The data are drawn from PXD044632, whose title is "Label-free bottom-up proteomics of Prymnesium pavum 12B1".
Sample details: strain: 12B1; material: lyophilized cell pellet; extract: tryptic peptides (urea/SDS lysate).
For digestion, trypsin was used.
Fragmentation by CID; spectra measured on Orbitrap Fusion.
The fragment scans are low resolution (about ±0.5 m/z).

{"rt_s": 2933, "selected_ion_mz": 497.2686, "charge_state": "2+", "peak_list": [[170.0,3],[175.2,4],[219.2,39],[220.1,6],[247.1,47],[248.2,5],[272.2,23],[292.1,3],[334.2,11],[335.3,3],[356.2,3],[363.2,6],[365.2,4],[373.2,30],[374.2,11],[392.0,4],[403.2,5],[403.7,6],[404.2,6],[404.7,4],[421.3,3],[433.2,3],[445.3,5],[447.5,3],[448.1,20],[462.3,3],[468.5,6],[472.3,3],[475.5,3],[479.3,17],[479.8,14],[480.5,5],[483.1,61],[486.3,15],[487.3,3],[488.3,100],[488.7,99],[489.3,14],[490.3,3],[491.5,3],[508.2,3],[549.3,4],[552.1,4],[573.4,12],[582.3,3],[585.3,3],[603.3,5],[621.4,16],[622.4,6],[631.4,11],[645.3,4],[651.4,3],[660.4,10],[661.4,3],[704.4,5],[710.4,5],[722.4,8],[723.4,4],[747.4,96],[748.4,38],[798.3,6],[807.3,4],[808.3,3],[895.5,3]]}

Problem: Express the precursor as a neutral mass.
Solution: 992.523 Da, which is the difference m/z − 1.00728 multiplied by 2.

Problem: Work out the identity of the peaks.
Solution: y1+ 175.2, y2+ 272.2, y3+ 373.2, y4+ 486.3, y5+ 573.4, y6+ 660.4, y7+ 747.4, y8++ 448.1, b2+ 247.1, b3+ 334.2, b4+ 421.3, b5+ 508.2, b6+ 621.4, b7+ 722.4, y3-NH3+ 356.2, b4-H2O+ 403.2, b6-H2O+ 603.3, b7-H2O+ 704.4, a2+ 219.2, precursor-H2O++ 488.3, y4+ iso1 487.3, b6+ iso1 622.4, y6+ iso1 661.4, b7+ iso1 723.4, y7+ iso1 748.4

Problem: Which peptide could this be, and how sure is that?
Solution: VFSSSLTPR
P(correct): 99%